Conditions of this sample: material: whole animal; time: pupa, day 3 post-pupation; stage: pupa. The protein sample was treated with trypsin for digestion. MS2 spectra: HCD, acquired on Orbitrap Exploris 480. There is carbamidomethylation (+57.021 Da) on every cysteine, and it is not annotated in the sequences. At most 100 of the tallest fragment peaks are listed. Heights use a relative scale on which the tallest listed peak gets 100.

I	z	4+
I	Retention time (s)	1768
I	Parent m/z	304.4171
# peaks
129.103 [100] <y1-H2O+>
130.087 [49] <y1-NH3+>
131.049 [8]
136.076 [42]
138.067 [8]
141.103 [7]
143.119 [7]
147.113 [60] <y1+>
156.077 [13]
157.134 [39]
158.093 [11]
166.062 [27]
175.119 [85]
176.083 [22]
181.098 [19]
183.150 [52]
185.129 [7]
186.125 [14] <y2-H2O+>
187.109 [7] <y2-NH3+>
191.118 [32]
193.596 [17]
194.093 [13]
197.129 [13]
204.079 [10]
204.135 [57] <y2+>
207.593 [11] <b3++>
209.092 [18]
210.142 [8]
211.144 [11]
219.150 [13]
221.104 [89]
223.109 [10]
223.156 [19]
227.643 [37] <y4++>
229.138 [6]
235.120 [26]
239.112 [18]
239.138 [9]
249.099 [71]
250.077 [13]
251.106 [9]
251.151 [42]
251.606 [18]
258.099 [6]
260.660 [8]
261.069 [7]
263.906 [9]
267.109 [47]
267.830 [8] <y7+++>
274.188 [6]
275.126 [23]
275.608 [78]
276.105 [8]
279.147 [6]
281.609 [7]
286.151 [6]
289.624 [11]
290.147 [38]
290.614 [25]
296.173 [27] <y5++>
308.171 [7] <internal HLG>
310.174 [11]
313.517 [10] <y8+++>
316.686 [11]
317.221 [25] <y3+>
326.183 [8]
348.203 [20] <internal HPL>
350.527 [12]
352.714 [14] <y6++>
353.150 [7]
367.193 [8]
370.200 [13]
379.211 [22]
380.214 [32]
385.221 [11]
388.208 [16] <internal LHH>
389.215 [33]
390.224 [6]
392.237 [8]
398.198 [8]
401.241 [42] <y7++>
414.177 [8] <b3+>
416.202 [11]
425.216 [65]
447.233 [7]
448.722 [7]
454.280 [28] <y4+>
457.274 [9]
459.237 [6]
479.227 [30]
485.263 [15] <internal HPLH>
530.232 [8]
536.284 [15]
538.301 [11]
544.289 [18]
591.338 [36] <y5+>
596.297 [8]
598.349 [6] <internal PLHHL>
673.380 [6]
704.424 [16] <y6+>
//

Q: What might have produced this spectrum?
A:
1) FEHPLHHLGK	0.99

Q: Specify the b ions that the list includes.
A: b3.

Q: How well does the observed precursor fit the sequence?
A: The error is +3.0 ppm, given a calculated m/z of 304.4162.